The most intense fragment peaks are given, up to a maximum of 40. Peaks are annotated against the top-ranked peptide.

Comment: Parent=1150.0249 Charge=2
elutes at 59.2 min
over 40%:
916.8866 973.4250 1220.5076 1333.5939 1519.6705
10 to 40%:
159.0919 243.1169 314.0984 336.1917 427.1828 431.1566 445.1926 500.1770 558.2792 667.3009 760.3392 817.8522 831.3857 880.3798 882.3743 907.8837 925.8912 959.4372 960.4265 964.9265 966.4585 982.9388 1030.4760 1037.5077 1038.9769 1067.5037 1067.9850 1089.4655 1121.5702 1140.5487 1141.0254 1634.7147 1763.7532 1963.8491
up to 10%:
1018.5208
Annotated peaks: y3 +LGF at 336.1917; y8 at 966.4585; b4 at 445.1926; b7 +RTE at 831.3857; b8 +E at 960.4265; b9 +E at 1089.4655; b10 +M at 1220.5076; b11 +L at 1333.5939; b11^2 at 667.3009; b12 +W at 1519.6705; b12^2 at 760.3392; b13 +D at 1634.7147; b13^2 at 817.8522; b14 +E at 1763.7532; b14^2 at 882.3743; b15^2 +S at 925.8912; b16 +I at 1963.8491; b17^2 +L at 1038.9769; b4-18 at 427.1828; b15-18^2 at 916.8866; b16-18^2 at 973.4250; parent-18^2 at 1141.0254; internal WDE at 431.1566; imm(W) at 159.0919
What it could be:
1. SVEERTEEEMLWDESILGF (confident, 99%)
PTMs: none
Intensity explained: 77%
Backbone bonds with an ion: 12 of 18
Precursor neutral mass: 2298.035 Da
Order taken from the database: S1-E4, R5-E7, G18-F19

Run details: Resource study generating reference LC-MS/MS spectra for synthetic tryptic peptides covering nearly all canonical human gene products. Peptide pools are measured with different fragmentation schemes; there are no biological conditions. Sample conditions: run type: standard. Note that fragmentation was by HCD. The peptides are synthetic standards.